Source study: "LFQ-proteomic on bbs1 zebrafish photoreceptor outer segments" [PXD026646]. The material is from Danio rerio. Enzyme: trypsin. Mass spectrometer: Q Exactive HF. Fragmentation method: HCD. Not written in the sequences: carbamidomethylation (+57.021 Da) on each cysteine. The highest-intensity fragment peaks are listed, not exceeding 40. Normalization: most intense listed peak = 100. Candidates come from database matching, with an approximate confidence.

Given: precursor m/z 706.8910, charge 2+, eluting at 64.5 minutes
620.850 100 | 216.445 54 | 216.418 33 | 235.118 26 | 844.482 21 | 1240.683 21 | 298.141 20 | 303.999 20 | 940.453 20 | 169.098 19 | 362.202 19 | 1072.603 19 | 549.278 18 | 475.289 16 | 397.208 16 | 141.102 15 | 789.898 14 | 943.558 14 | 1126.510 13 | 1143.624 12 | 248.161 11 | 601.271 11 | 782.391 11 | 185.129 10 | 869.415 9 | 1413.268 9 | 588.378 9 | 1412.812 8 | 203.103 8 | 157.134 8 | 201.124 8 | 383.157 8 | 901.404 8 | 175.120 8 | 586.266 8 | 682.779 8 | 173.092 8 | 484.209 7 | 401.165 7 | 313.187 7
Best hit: ATPAEVQQILNTK
ID confidence: 99%
Close rivals: none in contention
Chemical formula: C61H105N17O21
Theoretical neutral mass: 1411.7671 Da
Mass error: +0.3 ppm
Matched intensity: 43%
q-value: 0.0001
Observed mass: 1411.767 Da
Order taken from the database: A1-T2, T12-K13
Marked peaks:
y(2)+	248.161
y(3)+	362.202
y(4)+	475.289
y(5)+	588.378
y(7)+	844.482
y(8)+	943.558
y(9)+	1072.603
y(10)+	1143.624
y(11)+	1240.683
y(11)++	620.850
b(2)+	173.092
internal PAE	298.141
internal PAEV	397.208